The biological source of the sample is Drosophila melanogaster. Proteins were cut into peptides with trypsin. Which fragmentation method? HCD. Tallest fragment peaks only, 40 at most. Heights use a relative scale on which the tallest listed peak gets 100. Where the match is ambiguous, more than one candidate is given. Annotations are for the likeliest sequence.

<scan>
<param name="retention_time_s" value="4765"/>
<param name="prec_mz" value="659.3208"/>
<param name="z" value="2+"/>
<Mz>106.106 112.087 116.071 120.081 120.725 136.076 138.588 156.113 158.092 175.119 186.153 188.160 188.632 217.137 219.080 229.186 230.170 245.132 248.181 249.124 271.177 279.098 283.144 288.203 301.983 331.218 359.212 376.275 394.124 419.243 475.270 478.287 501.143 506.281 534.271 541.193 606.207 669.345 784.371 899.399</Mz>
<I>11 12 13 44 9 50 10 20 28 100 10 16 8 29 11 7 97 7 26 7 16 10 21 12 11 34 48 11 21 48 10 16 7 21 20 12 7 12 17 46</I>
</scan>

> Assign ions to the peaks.
175.119 = y1 +R, 288.203 = y2 +L, 419.243 = y3 +M, 534.271 = y4 +D, 359.212 = b1 +(tmt)-E, 506.281 = b2 +F, 669.345 = b3 +Y, 784.371 = b4 +D, 899.399 = b5 +D, 158.092 = y1-NH3, 271.177 = y2-NH3, 331.218 = a1, 478.287 = a2, 217.137 = int. ML-CO, 245.132 = int. ML, 279.098 = int. YD, 394.124 = int. YDD, 541.193 = int. FYDD, 112.087 = Imm-R-NH3, 120.081 = Imm-F, 136.076 = Imm-Y, 230.170 = tag ion

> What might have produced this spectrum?
(tmt)-EFYDDMLR, probability 99%

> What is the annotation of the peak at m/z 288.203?
m/z 288.203: y2, the last 2 residues (LR), charge 1+.

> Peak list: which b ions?
b1, b2, b3, b4 and b5.